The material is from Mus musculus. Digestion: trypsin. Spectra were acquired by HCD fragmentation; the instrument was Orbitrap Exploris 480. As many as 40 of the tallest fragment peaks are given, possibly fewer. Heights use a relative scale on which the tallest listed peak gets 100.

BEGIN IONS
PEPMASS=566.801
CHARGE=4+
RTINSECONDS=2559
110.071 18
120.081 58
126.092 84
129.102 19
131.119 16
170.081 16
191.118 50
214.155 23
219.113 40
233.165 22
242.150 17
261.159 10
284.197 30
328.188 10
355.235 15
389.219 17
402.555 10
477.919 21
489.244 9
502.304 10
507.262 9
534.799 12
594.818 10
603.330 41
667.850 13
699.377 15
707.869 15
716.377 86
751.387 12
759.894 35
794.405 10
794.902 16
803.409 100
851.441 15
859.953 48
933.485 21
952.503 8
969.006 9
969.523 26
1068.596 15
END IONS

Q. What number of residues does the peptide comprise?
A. It contains 20 residues.

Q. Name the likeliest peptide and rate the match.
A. IK(mal)AFLSSPEHVNRPINGNGK
Probability: 0.99
Competing matches: none close

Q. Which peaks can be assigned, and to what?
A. H immonium (110.071), F immonium (120.081), y1-H2O (129.102), internal-AF-CO (191.118), internal-AF (219.113), internal-FL-CO (233.165), internal-FL (261.159), b2 (328.188), y11 3+ (402.555), y13 3+ (477.919), y5 (489.244), y10 2+ (534.799), y11-NH3 2+ (594.818), y11 2+ (603.330), y12 2+ (667.850), y7 (699.377), y13-NH3 2+ (707.869), y13 2+ (716.377), y14-NH3 2+ (751.387), y14 2+ (759.894), y15-H2O 2+ (794.405), y15-NH3 2+ (794.902), y15 2+ (803.409), y16-NH3 2+ (851.441), y16 2+ (859.953), y17 2+ (933.485), y9-NH3 (952.503), y18 2+ (969.006), y9 (969.523), y10 (1068.596)